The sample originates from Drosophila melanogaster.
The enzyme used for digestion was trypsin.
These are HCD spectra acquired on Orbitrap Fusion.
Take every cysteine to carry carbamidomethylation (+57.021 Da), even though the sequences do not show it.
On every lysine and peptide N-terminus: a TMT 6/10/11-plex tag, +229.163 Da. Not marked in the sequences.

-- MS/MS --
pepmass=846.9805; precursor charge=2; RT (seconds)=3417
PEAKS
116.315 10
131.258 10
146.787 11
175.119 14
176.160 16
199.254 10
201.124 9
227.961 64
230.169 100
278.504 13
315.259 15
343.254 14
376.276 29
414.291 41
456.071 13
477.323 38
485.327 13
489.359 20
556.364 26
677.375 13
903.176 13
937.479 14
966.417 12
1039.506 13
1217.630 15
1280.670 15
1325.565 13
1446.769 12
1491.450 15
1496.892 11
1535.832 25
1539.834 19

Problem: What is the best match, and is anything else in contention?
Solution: LAAALSSGNSDTK
Assignment confidence: 99%

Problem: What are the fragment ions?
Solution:
ion	m/z
y1	376.276
y2	477.323
y7	937.479
b1	343.254
b2	414.291
b3	485.327
b4	556.364
a1	315.259
tag ion	230.169

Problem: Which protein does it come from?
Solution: Protein shuttle craft (stc, P40798), residues 972 to 984 (other genes whose proteins hold it: 1).

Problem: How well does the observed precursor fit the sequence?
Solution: The m/z calculates to 846.9803, so the error is +0.3 ppm.

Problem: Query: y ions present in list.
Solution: y1, y2 and y7.

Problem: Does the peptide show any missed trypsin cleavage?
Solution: None were missed.